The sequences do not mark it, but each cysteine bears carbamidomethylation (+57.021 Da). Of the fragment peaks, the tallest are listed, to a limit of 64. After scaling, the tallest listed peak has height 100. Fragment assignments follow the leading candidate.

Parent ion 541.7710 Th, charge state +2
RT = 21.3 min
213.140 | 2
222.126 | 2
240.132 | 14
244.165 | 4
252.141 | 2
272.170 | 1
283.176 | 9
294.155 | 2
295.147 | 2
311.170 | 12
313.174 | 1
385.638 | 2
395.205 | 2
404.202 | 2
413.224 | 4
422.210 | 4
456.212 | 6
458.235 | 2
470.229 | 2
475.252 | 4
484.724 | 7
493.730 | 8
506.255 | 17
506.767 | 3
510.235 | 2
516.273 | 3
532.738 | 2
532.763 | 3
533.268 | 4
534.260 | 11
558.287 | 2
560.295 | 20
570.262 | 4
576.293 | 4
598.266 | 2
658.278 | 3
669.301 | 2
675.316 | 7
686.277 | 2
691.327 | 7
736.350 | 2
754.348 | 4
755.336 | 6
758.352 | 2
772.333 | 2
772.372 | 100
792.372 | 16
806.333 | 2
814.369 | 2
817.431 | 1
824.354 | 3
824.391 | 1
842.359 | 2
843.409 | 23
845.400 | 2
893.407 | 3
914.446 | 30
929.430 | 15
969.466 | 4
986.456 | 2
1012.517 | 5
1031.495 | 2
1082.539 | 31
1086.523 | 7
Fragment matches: 413.224 = y3, 560.295 = y4, 675.316 = y5, 772.372 = y6, 843.409 = y7, 422.210 = y7 2+, 914.446 = y8, 506.255 = y9 2+, 240.132 = b3, 311.170 = b4, 295.147 = y2-NH3, 755.336 = y6-NH3, 222.126 = b3-H2O, 283.176 = a4, 532.763 = parent-H2O 2+, 533.268 = parent-NH3 2+, 1082.539 = parent
Proposed peptide: APAAPDFTHR
Certainty: 99%
Modifications: none | Molecular formula: C48H71N15O14 | Calculated mass: 1081.5305 Da | Matched intensity: 63% | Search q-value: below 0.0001 | Protein's organism: Caulobacter vibrioides

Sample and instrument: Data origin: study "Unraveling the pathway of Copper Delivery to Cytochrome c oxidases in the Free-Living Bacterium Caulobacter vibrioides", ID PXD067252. In terms of species, the sample is from Caulobacter vibrioides NA1000. Sample conditions: strain: NA1000; material: whole cells. Peptides were generated by digestion with trypsin. Instrument: timsTOF Pro.